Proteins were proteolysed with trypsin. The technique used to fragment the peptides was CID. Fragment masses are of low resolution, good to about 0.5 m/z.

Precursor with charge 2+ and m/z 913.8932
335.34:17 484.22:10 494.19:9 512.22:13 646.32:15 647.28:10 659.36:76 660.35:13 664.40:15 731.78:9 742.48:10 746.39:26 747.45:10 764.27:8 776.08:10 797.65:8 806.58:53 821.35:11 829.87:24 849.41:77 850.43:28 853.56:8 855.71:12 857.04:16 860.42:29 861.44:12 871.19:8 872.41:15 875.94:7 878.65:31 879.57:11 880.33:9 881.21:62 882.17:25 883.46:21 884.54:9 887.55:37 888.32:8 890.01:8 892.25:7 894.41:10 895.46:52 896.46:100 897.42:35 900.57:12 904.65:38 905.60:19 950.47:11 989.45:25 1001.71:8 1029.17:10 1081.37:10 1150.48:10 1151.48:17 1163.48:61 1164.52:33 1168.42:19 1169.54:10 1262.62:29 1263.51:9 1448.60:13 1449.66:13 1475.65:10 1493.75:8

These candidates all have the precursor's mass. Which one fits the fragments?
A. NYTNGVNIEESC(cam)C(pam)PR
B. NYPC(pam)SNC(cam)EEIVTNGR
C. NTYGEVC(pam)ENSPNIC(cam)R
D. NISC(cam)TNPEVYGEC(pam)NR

Answer: C

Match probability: 0.90
Peaks accounted for: b6-H2O (646.32) | y5 (659.36) | y5 13C (660.35) | b6 (664.40) | y6 (746.39) | y6 13C (747.45) | y13++ (806.58) | b7-NH3 (821.35) | y14++ (857.04) | y7 (860.42) | y7 13C (861.44) | prec-H2O++ (904.65) | b8-NH3 (950.47) | y8 (989.45) | b9 (1081.37) | b10-H2O (1150.48) | b10-NH3 (1151.48) | y9 (1163.48) | y9 13C (1164.52) | b10 (1168.42) | b10 13C (1169.54) | y10 (1262.62) | y10 13C (1263.51) | y12 (1448.60) | y12 13C (1449.66) | b13-NH3 (1475.65)